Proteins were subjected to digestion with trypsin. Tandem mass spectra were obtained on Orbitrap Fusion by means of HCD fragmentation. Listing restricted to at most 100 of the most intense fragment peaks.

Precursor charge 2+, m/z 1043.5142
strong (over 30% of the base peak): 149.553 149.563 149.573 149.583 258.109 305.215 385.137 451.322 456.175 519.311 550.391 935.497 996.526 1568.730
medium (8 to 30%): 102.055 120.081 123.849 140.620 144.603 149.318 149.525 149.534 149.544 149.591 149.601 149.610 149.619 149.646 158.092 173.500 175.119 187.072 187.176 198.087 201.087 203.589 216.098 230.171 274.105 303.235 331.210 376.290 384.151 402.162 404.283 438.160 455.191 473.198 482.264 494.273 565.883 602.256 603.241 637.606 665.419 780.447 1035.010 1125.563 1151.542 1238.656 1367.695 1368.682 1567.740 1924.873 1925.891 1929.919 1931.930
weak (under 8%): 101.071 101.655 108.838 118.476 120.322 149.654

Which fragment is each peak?
y1 451.322
y2 550.391
y3 665.419
y4 780.447
y6 996.526
y7 1125.563
y8 1238.656
y9 1367.695
b2 216.098
b4 402.162
b5 473.198
b2-H2O 198.087
b4-H2O 384.151
b4-NH3 385.137
b5-H2O 455.191
b5-NH3 456.175
b6-H2O 602.256
b6-NH3 603.241
a1 101.071
prec-NH3(2+) 1035.010
internal GEA 258.109
internal SGE 274.105
E immonium 102.055
F immonium 120.081
cleaved tag 305.215

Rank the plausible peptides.
- QSGEAFVELESEDDVK(tmtpro) 99%